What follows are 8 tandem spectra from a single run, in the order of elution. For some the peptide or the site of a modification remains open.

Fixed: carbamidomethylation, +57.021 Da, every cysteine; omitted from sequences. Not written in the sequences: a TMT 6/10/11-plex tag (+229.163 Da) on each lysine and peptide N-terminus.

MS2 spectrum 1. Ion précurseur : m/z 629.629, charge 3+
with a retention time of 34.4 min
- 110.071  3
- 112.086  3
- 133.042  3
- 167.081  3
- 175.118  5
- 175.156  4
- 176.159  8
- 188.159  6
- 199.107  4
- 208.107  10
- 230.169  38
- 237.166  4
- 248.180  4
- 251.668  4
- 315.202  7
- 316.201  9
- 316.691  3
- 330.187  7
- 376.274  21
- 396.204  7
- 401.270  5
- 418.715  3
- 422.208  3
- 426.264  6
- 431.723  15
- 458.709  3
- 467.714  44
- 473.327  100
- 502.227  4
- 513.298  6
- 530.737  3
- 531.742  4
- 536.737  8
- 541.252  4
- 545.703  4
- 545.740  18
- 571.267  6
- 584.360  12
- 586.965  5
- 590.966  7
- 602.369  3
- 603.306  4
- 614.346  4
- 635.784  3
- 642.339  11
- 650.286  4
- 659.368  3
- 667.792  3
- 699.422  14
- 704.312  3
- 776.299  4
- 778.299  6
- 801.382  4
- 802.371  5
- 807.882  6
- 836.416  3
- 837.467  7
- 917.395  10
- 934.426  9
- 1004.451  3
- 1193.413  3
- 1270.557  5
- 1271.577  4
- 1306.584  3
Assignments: y_1 +K = 376.274, y_2 +P = 473.327, y_2²⁺ = 237.166, y_3 +E = 602.369, y_4 +P = 699.422, b_4 = 659.368, b_4²⁺ = 330.187, b_6 +CD = 934.426, b_6²⁺ = 467.714, y_3-H2O = 584.360, b_2-NH3 = 426.264, b_3-NH3 = 513.298, b_4-NH3 = 642.339, b_5-H2O = 801.382, b_5-NH3 = 802.371, b_6-NH3 = 917.395, b_6-H2O²⁺ = 458.709, b_7-H3PO4²⁺ = 502.227, b_8-H3PO4²⁺ = 545.740, immonium R-NH3 = 112.086, immonium C(cam) = 133.042, whole tag = 230.169
Sequence: GRSECDS(ph)SPEPK
Conf.: 65%
Runners-up: GRSECDSS(ph)PEPK (confidence 30%)

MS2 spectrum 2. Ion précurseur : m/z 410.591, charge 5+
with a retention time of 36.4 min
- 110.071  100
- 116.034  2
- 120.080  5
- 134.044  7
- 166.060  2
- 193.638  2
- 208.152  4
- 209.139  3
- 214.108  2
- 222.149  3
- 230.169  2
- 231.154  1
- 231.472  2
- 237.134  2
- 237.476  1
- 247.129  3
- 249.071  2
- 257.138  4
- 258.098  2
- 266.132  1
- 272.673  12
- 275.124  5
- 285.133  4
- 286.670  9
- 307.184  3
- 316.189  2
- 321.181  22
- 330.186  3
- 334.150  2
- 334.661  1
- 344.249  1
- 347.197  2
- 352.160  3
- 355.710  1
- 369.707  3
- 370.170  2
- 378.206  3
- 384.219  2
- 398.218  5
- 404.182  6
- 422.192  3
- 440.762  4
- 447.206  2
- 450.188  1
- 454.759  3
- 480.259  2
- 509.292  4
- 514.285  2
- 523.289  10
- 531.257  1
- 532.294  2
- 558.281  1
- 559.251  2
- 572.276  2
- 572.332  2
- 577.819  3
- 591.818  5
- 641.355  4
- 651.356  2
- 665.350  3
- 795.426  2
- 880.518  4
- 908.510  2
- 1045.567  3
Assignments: y_1 +D = 134.044, y_2 +D = 249.071, b_1²⁺ +R = 193.638, b_2²⁺ +G = 222.149, b_3 +E = 572.332, b_3²⁺ = 286.670, b_4²⁺ +S(ph) = 370.170, b_6²⁺ +PG = 447.206, b_8²⁺ +LH = 572.276, y_1-H2O = 116.034, b_4-H3PO4 = 641.355, b_4-H3PO4²⁺ = 321.181, b_5-H3PO4²⁺ = 369.707, b_6-H3PO4 = 795.426, b_6-H3PO4²⁺ = 398.218, b_7-H3PO4 = 908.510, b_7-H3PO4²⁺ = 454.759, b_8-H3PO4 = 1045.567, b_8-H3PO4²⁺ = 523.289, b_9-H3PO4²⁺ = 591.818, b_10-H3PO4²⁺ = 665.350, int HV-CO = 209.139, int HV = 237.134, int HH-CO = 247.129, int HF-CO = 257.138, int HH = 275.124, int HF = 285.133, int HVD = 352.160, int HHF = 422.192, int HHFH = 559.251, immonium H = 110.071, immonium F = 120.080, whole tag = 230.169
Sequence: RGES(ph)PGLHHFHHVDD
Conf.: 99%
Runners-up: nothing close

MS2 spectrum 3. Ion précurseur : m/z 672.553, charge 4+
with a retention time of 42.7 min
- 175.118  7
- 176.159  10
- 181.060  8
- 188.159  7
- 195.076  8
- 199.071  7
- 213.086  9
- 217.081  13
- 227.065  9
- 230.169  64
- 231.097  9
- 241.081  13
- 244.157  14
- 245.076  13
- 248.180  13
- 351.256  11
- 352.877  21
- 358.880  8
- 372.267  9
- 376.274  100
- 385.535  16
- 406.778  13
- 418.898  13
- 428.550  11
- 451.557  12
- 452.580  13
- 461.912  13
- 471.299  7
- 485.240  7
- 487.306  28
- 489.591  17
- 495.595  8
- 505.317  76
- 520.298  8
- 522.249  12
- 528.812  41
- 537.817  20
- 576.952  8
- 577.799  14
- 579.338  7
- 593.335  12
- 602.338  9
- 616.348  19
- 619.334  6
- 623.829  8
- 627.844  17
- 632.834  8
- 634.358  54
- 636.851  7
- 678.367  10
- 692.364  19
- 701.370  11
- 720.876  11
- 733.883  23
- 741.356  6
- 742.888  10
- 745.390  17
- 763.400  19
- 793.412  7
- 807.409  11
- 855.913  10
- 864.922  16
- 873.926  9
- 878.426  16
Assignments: y_1 +K = 376.274, y_2 +E = 505.317, y_3 +E = 634.358, y_4 +E = 763.400, y_5 +D = 878.426, b_2²⁺ +KR = 372.267, b_5²⁺ +S(ph)ED = 577.799, b_5³⁺ = 385.535, b_6³⁺ +E = 428.550, y_2-H2O = 487.306, y_2-H2O²⁺ = 244.157, y_3-H2O = 616.348, y_4-H2O = 745.390, b_3-H3PO4²⁺ = 406.778, b_4-H3PO4²⁺ = 471.299, b_5-H3PO4²⁺ = 528.812, b_6-H3PO4²⁺ = 593.335, b_7-H3PO4²⁺ = 636.851, b_8-H3PO4²⁺ = 701.370, b_8-H2O²⁺ = 741.356, int ES-H2O = 199.071, int ES = 217.081, int ED-H2O = 227.065, int ED = 245.076, whole tag = 230.169
Sequence: KRS(ph)EDESET(ph)EDEEEK
Conf.: 90%
Runners-up: KRS(ph)EDES(ph)ETEDEEEK (confidence 10%)

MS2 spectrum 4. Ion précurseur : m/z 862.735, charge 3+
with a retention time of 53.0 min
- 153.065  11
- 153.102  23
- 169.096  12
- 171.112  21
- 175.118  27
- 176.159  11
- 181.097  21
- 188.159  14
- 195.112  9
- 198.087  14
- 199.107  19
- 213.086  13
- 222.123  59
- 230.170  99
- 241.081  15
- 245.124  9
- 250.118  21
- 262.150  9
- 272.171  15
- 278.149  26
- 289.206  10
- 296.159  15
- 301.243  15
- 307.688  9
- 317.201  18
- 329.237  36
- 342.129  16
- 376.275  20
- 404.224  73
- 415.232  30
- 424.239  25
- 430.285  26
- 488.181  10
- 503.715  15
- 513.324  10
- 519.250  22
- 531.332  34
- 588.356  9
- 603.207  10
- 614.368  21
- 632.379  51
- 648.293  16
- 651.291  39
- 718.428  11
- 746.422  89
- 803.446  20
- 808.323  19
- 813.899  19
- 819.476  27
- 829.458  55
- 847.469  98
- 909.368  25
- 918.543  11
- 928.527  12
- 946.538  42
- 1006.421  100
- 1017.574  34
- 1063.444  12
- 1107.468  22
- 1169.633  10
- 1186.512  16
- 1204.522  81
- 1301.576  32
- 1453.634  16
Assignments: y_1 +R = 175.118, y_2 +S = 262.150, y_4 +AA = 404.224, y_5 +D = 519.250, y_6 +E = 648.293, y_7 +C = 808.323, y_8 +T = 909.368, y_9 +P = 1006.421, y_9²⁺ = 503.715, y_10 +T = 1107.468, y_11 +P = 1204.522, y_12 +P = 1301.576, y_12²⁺ = 651.291, b_1 +V = 329.237, b_2 +T = 430.285, b_3 +T = 531.332, b_4 +T = 632.379, b_5 +N = 746.422, b_6 +T = 847.469, b_7 +V = 946.538, b_8 +A = 1017.574, y_2-NH3 = 245.124, y_11-H2O = 1186.512, b_3-H2O = 513.324, b_4-H2O = 614.368, b_6-H2O = 829.458, b_7-H2O = 928.527, a_1 = 301.243, a_5 = 718.428, a_6 = 819.476, a_7 = 918.543, int VA = 171.112, int PT-H2O = 181.097, int PP = 195.112, int PT = 199.107, int PPT-H2O = 278.149, int PPT = 296.159, int PTCE = 488.181, int PTCED = 603.207, whole tag = 230.170
Sequence: VTTTNTVAST(ph)PPTPTCEDAASR
Conf.: 75%
Runners-up: VTTTNTVAS(ph)TPPTPTCEDAASR (confidence 25%)

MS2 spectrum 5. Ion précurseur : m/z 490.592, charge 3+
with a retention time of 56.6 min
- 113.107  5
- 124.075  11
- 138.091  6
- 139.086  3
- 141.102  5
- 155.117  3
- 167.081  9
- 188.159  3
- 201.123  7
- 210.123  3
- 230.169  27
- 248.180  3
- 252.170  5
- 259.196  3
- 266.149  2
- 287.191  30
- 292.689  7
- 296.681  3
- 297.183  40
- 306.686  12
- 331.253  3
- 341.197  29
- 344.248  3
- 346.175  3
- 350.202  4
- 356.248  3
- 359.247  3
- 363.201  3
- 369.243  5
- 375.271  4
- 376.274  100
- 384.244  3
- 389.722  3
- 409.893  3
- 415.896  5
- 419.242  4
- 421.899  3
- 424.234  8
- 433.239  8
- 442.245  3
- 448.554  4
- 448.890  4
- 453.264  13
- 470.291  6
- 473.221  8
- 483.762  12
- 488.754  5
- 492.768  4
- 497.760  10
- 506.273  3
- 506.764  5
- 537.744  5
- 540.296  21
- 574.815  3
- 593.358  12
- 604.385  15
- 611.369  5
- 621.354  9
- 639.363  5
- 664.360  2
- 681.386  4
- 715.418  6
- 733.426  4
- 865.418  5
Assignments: y_1 +K = 376.274, y_3 +DI = 604.385, y_4 +E = 733.426, b_1 +G = 287.191, b_2 +P = 384.244, y_1-NH3 = 359.247, y_4-H2O = 715.418, b_3-H3PO4 = 453.264, b_4-H3PO4 = 540.296, b_5-H3PO4 = 639.363, a_1 = 259.196, a_2 = 356.248, whole tag = 230.169
Sequence: GPS(ph)SVEDIK
Conf.: 80%
Runners-up: GPSS(ph)VEDIK (confidence 15%)

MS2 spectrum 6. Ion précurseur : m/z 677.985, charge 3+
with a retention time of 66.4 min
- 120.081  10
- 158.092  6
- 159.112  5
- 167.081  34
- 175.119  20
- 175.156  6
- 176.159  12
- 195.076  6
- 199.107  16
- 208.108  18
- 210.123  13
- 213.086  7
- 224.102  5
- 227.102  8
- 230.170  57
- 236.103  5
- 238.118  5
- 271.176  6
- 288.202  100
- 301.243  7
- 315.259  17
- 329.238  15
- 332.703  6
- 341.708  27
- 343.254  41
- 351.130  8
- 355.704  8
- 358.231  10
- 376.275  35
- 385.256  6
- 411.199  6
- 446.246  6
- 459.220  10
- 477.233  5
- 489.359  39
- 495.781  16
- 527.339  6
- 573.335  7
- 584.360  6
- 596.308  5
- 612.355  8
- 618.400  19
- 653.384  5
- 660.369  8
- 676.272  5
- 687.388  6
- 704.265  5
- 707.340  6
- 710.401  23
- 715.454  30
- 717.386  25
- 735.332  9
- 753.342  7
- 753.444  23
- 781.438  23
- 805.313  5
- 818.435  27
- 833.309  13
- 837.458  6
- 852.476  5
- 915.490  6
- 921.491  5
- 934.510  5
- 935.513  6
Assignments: y_1 +R = 175.119, y_2 +I = 288.202, y_5 +AVD = 573.335, y_6 +S = 660.369, y_7 +G = 717.386, y_8 +T = 818.435, y_9 +P = 915.490, b_1 +L = 343.254, b_3 +PS = 527.339, b_4 +G = 584.360, y_1-NH3 = 158.092, y_2-NH3 = 271.176, b_5-H3PO4 = 653.384, b_6-H3PO4 = 710.401, b_7-H3PO4 = 781.438, b_8-H3PO4 = 852.476, a_1 = 315.259, whole tag = 230.170
Sequence: LPSGS(ph)GAAS(ph)PTGSAVDIR
Conf.: 99%
Runners-up: nothing close

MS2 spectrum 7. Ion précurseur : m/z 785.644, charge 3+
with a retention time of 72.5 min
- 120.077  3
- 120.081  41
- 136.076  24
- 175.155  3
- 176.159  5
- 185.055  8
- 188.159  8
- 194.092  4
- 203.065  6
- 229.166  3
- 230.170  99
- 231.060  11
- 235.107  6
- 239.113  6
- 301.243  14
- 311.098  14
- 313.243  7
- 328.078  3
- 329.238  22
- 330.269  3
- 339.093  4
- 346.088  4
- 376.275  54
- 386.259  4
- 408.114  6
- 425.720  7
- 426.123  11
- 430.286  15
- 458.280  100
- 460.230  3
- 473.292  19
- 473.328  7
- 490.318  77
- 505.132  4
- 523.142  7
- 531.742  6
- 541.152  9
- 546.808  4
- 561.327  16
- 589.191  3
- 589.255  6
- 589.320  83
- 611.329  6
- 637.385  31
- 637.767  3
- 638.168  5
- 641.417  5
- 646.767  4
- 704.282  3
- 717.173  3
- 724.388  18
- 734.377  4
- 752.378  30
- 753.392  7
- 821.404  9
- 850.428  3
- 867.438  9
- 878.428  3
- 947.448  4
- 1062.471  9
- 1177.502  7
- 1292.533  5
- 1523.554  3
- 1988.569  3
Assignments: y_1 +K = 376.275, y_2 +N = 490.318, y_3 +F = 637.385, y_5 +DD = 867.438, b_1 +V = 329.238, b_2 +E = 458.280, b_3 +M = 589.320, b_4 +Y = 752.378, y_2-NH3 = 473.292, b_4-H2O = 734.377, b_5-H3PO4 = 821.404, b_6-H3PO4 = 878.428, a_1 = 301.243, a_2 = 430.286, a_3 = 561.327, a_4 = 724.388, int DD-CO = 203.065, int DD = 231.060, int DDD = 346.088, immonium F = 120.081, immonium Y = 136.076, whole tag = 230.170
Sequence: VEMYS(ph)GS(ph)DDDDDFNK
Conf.: 99%
Runners-up: nothing close

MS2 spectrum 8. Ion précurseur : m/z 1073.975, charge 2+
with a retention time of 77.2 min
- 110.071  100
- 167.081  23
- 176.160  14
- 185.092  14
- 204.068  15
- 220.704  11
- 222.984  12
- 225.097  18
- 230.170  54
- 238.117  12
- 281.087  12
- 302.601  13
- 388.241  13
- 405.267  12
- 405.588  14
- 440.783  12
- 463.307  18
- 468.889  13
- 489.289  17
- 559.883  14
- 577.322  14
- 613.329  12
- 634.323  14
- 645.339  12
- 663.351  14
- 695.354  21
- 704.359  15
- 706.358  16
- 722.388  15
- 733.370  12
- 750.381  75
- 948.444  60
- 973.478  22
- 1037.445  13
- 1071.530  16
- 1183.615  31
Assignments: b_2 +SA = 388.241, b_3 +T = 489.289, b_5 +SS = 663.351, b_6 +S = 750.381, y_2-H2O = 281.087, b_5-H2O = 645.339, b_9-H3PO4 = 973.478, b_11-H3PO4 = 1183.615, b_13-H3PO4²⁺ = 704.359, a_6 = 722.388, int SP-H2O = 167.081, int SP = 185.092, int HS = 225.097, immonium H = 110.071, whole tag = 230.170
Sequence: SATSSSPGS(ph)PLHSLETS(ph)L
Conf.: 45%
Runners-up: SATSSSPGS(ph)PLHSLET(ph)SL (confidence 30%); SATSSSPGS(ph)PLHS(ph)LETSL (confidence 10%)

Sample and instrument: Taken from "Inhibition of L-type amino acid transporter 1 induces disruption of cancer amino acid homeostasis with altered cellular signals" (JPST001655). The sample comes from Homo sapiens. Conditions of this sample: material: biliary tract cancer cells; strain: KKU-055; time: 30 min; extract: Fe(III)-IMAC phosphopeptide enrichment. Cleaved with trypsin. The experiment used Q Exactive as its mass spectrometer.